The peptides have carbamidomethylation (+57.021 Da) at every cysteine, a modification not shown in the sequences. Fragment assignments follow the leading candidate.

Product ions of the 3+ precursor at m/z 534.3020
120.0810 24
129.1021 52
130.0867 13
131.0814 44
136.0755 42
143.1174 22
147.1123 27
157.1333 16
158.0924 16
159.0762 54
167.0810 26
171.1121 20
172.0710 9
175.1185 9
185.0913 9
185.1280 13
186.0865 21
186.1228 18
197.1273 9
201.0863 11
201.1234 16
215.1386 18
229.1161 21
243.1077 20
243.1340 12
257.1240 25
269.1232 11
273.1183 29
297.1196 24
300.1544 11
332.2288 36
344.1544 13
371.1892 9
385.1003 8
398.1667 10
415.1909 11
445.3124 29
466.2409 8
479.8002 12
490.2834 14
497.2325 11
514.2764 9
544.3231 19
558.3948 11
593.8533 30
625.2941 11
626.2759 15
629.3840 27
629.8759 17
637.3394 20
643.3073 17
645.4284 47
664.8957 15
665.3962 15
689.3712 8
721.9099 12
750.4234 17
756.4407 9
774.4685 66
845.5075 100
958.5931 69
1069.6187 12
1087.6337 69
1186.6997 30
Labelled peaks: 845.5075 y8, 958.5931 y9, 1087.6337 y10, 774.4685 y7, 159.0762 b2, 129.1021 y1-H2O, 645.4284 y6, 131.0814 a2, 332.2288 y3, 1186.6997 y11, 593.8533 y11++, 445.3124 y4, 273.1183 b3, 147.1123 y1, 257.1240 internal NAA, 143.1174 internal AV-CO, 229.1161 internal VE, 186.0865 internal NA, 171.1121 internal AV, 243.1077 internal GNA, 544.3231 y10++, 215.1386 internal EL-CO, 186.1228 internal GK, 750.4234 y15++, 643.3073 b7, 158.0924 internal NA-CO, 201.1234 internal SL, 157.1333 internal LA-CO, 626.2759 b7-NH3, 665.3962 y13++ 13C, 664.8957 y13++, 130.0867 y1-NH3, 185.1280 internal LA, 344.1544 b4, 721.9099 y14++, 243.1340 internal EL, 1069.6187 y10-H2O, 479.8002 y9++, 625.2941 b7-H2O, 415.1909 b5, 300.1544 internal AVE, 201.0863 internal AE, 497.2325 b6-NH3, 558.3948 y5, 398.1667 b5-NH3, 172.0710 internal GN, 371.1892 internal AAVE
Candidates:
* TGNAAVELAESLLGKK (very strong)
Mods: none
Monoisotopic mass: 1599.8832 Da
Precursor mass error: +0.6 ppm
Intensity explained: 81%
Cleavages seen: 14 of 15
Taxon: Bacillus atrophaeus
Precursor neutral mass: 1599.884 Da

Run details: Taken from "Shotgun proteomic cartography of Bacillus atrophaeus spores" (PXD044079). Biological source: Bacillus atrophaeus ATCC 9372. Sample conditions: strain: ATCC 9372; material: spores; extract: SDS-PAGE single band, trypsin digest. For digestion, trypsin was used. Data acquired on Q Exactive HF.